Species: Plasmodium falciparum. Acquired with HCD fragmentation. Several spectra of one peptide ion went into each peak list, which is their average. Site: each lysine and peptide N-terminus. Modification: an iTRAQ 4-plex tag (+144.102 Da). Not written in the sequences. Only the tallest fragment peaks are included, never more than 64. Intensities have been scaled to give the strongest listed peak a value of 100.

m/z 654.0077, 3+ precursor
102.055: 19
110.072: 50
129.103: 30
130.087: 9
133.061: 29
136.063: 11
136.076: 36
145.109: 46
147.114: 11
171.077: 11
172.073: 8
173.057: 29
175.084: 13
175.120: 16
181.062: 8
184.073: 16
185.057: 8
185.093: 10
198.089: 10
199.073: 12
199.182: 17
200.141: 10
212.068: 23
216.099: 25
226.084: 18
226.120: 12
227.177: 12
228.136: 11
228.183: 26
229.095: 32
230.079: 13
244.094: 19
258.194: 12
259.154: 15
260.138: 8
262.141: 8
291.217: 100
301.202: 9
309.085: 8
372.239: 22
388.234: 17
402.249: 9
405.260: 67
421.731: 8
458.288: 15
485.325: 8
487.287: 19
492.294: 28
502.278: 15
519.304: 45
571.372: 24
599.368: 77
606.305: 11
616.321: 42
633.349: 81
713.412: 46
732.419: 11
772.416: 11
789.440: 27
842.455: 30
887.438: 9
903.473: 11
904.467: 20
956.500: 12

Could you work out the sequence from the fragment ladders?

The precursor sits at m/z 654.0077 with charge 3+, so the neutral mass is 1959.001 Da.

We read the y series from the C-terminus, starting from water plus a proton (19.018):
y1 291.217: +272.199 = K(+144.10)
y2 405.260: +114.043 = N
y3 519.304: +114.044 = N
y4 633.349: +114.045 = N
y5 732.419: +99.070 = V
y6 789.440: +57.021 = G
How far from the last y ion to MH+? 1170.57 = an open gap

In the b series, reading runs from the N-terminus and begins at a proton (1.007):
b1 258.194: +257.187 = L/I with the terminal +144.10
b2 372.239: +114.045 = N
b4 599.368: +227.129 = a gap consistent with A + R, or L/I + N, or Q + V
b5 713.412: +114.044 = N
b6 842.455: +129.043 = E
b7 956.500: +114.045 = N

Joining the ladders at b 956.500 and y 789.440: 215.08 = a gap consistent with N + T, or Q + S

Partial sequence: LN<227.129>NEN<215.08>GVNNNK. Leu and Ile weigh the same, so both are written L.

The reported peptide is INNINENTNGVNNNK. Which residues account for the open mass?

NI weighs 227.127, for the gap of 227.129.
TN weighs 215.091, for the gap of 215.08.
Peptide mass: 1959.001 Da (calculated).

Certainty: almost certain
Interpreted peaks: 291.217 [y1+], 633.349 [y4+], 599.368 [b4+], 405.260 [y2+], 145.109 [whole tag], 713.412 [b5+], 519.304 [y3+], 616.321 [y4-NH3+], 229.095 [NN internal], 842.455 [b6+], 789.440 [y6+], 216.099 [NT internal], 571.372 [a4+], 372.239 [b2+], 244.094 [NE internal], 102.055 [Imm-E], 226.084 [NE-H2O internal], 388.234 [y2-NH3+], 502.278 [y3-NH3+], 458.288 [a3+], 956.500 [b7+], 258.194 [b1+], 228.136 [NI internal], 732.419 [y5+], 772.416 [y6-NH3+], 200.141 [NI-CO internal], 198.089 [NT-H2O internal], 172.073 [NG internal]